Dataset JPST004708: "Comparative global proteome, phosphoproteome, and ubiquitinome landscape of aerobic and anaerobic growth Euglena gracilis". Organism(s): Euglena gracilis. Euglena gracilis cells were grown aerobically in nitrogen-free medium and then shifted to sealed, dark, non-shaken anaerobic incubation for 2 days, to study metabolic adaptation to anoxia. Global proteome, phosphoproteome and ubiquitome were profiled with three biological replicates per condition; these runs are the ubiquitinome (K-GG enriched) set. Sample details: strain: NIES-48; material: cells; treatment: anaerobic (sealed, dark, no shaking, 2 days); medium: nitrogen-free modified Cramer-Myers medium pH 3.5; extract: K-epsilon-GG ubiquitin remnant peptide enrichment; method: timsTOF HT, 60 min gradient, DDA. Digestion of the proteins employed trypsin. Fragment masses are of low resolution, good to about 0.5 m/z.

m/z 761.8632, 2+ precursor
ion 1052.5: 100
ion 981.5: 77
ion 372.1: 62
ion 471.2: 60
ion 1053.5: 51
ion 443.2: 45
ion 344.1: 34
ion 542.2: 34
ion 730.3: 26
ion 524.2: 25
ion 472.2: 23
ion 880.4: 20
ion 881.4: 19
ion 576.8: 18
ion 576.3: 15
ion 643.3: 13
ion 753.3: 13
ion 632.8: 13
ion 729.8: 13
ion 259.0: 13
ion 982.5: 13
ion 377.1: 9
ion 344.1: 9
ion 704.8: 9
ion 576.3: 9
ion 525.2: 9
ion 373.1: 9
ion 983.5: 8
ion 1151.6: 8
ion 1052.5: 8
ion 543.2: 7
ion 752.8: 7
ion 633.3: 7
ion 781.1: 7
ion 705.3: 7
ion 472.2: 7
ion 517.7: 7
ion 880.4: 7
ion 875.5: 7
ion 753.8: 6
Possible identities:
  [Gln->pyro-Glu]-QM[Oxidation]IVATNK[GG]FDDK (very strong)
Mods: cyclisation to pyroglutamate on the N-terminus, oxidation on M2 and a diglycine remnant of ubiquitin on K8
Chemical formula: C65H103N17O23S
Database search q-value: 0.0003
Stretches of unproven order: Q1-M2, N7-F9, D10-K12
Peak identities: y8 = 1052.5, y7 = 981.5, b3 = 372.1, b4 = 471.2, a4 = 443.2, a3 = 344.1, b5 = 542.2, y4 or b5-H2O = 524.2, b4 iso1 = 472.2, y6 = 880.4, y9++ = 576.8, b6 = 643.3, y10++ = 632.8, b2 = 259.0, y3 = 377.1, b3 iso1 = 373.1, y9 = 1151.6, b5 iso1 = 543.2, parent-H2O++ = 752.8, y8-H2O++ = 517.7